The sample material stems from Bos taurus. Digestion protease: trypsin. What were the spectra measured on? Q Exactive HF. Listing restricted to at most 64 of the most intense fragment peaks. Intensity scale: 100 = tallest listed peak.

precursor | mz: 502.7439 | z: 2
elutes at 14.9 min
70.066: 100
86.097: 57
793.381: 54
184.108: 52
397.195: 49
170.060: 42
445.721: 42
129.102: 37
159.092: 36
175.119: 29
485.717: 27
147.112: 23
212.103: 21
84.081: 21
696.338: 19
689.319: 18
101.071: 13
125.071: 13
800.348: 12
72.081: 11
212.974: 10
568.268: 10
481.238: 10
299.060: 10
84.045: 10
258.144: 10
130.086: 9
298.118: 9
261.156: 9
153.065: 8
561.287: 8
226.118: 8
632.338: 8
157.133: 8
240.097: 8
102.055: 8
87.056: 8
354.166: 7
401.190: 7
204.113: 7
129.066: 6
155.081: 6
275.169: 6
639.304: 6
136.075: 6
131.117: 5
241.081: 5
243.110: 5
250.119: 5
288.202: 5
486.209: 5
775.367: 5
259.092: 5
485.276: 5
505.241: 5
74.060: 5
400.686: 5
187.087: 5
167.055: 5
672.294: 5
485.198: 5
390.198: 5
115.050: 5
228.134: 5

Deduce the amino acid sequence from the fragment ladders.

Converting the precursor at m/z 502.7439 (2+) to neutral mass gives 1003.473 Da.

y series from the C-terminal end, starting value H2O + H+ (19.018):
y1 147.112: +128.094 = K
y2 261.156: +114.044 = N
y4 481.238: +220.082 = a gap that may be G + Y (this step gives no order)
y5 568.268: +87.030 = S
y6 639.304: +71.036 = A
y7 696.338: +57.034 = G
y8 793.381: +97.043 = P
From the last y ion to the intact peptide (MH+): 211.10 = a gap that may be N + P (this step gives no order)

So far the sequence reads [211.10 Da]PGAS[220.082 Da]NK, with masses in place of the unread parts.

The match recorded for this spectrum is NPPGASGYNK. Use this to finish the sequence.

211.10: NP, 211.096 by calculation
220.082: GY, 220.085 by calculation
Peptide mass: 1003.472 Da (calculated).

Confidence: near certain
Interpreted peaks: P immonium = 70.066, K-17 immonium = 84.081, a1 = 87.056, internal GA-28 = 101.071, internal GA = 129.066, y1-18 = 129.102, y1-17 = 130.086, Y immonium = 136.075, y1 = 147.112, internal PG = 155.081, a2 = 184.108, b2 = 212.103, internal PGA = 226.118, y2 = 261.156, y8^2+ = 397.195, y9^2+ = 445.721, y4 = 481.238, y5 = 568.268, y6 = 639.304, y7 = 696.338, y8-18 = 775.367, y8 = 793.381